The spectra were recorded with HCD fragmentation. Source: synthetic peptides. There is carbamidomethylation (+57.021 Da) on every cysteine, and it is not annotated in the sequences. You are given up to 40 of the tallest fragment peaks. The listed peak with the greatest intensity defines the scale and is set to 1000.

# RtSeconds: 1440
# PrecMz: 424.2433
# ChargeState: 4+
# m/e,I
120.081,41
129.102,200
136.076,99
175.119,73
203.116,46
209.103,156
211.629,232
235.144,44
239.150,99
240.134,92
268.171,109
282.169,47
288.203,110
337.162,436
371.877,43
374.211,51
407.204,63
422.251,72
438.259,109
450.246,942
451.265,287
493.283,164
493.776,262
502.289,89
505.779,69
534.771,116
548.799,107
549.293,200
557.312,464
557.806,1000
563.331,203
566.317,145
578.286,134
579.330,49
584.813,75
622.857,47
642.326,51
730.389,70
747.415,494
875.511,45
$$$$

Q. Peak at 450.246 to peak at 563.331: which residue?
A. Gap: 113.085 | Match: leucine or isoleucine (L/I) | Residue mass: 113.084

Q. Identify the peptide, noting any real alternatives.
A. AHQILQQKPAQYLR [0.99]

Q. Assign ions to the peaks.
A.
| m/z | ion |
|---|---|
| 136.076 | Imm-Y |
| 175.119 | y1 |
| 209.103 | b2 |
| 282.169 | b5^2+ |
| 288.203 | y2 |
| 337.162 | b3 |
| 374.211 | y6^2+ |
| 422.251 | a4 |
| 438.259 | y7^2+ |
| 450.246 | b4 |
| 451.265 | y3 |
| 493.776 | y8-NH3^2+ |
| 502.289 | y8^2+ |
| 557.806 | y9-NH3^2+ |
| 563.331 | b5 |
| 566.317 | y9^2+ |
| 579.330 | y4 |
| 622.857 | y10^2+ |
| 730.389 | y6-NH3 |
| 747.415 | y6 |
| 875.511 | y7 |